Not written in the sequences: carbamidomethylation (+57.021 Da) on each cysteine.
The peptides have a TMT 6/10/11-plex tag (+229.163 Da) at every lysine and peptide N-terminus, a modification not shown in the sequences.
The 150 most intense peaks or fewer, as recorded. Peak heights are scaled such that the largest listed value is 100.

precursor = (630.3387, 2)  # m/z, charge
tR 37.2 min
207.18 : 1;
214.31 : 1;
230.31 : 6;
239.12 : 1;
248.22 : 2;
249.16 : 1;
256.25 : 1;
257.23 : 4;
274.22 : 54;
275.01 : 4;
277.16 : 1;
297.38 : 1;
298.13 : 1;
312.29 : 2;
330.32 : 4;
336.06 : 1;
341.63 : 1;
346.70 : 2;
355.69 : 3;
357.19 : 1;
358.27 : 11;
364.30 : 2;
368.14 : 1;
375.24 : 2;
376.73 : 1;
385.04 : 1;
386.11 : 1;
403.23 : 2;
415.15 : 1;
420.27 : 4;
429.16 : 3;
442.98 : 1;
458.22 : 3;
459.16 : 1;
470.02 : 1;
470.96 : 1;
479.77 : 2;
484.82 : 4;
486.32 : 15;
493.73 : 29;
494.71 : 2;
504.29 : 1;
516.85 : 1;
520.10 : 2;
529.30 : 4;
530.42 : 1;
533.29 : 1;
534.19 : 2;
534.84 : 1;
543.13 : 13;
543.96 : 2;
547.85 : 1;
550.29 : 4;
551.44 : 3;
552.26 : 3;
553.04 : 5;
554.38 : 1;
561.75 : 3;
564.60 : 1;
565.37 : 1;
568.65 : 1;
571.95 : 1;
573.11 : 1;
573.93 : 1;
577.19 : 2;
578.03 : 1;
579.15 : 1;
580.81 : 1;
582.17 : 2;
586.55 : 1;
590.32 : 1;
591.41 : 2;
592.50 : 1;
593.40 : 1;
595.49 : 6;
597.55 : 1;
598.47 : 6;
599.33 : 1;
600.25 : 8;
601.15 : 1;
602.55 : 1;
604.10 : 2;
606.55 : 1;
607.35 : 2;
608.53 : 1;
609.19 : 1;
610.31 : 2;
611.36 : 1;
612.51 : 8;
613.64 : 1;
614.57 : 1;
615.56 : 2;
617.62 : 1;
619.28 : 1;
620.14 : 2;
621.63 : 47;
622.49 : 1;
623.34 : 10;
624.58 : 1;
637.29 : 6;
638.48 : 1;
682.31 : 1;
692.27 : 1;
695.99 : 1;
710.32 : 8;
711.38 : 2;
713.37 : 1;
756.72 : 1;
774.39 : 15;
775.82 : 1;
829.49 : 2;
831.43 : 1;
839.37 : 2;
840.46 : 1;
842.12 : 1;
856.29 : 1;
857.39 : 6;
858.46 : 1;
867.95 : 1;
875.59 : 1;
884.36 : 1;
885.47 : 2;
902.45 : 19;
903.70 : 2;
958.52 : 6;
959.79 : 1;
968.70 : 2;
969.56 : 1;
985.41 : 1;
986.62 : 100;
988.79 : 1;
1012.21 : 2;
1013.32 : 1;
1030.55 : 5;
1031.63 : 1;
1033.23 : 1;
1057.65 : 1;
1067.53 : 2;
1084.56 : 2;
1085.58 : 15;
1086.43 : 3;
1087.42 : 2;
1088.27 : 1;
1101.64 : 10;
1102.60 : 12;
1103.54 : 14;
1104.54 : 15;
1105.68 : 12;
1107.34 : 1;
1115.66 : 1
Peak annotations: 274.22 [y2+], 403.23 [y3+], 550.29 [y4+], 637.29 [y5+], 774.39 [y6+], 902.45 [y7+], 358.27 [b1+], 486.32 [b2+], 623.34 [b3+], 710.32 [b4+], 857.39 [b5+], 986.62 [b6+], 493.73 [b6++], 1085.58 [b7+], 257.23 [y2-NH3+], 885.47 [y7-NH3+], 839.37 [b5-H2O+], 330.32 [a1+], 458.22 [a2+], 595.49 [a3+], 958.52 [a6+], 621.63 [p-H2O++], 638.48 [y5+ M+1], 711.38 [b4+ M+1], 858.46 [b5+ M+1], 1086.43 [b7+ M+1]
Rank 1: QQHSFEVR, probability 0.99
PTMs: only the fixed ones | Molecular formula: C52[13C]4H87N16[15N]O16 | Theoretical neutral mass: 1258.6621 Da | Precursor mass error: +0.6 ppm | Explained intensity: 59% | Cleavages seen: 7 of 7 | Observed mass: 1258.663 Da | Stretches of unproven order: none

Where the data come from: Sampled organism(s): Paratrimastix pyriformis. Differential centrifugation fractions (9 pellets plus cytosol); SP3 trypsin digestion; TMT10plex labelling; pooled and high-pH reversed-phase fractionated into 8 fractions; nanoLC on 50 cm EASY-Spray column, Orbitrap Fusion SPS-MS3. Conditions of this sample: material: cells; tmt channels: differential centrifugation subcellular fractions (LOPIT). Digestion of the proteins employed trypsin. Spectra from Orbitrap Fusion, fragmentation method CID. Fragment tolerance: 0.5 m/z.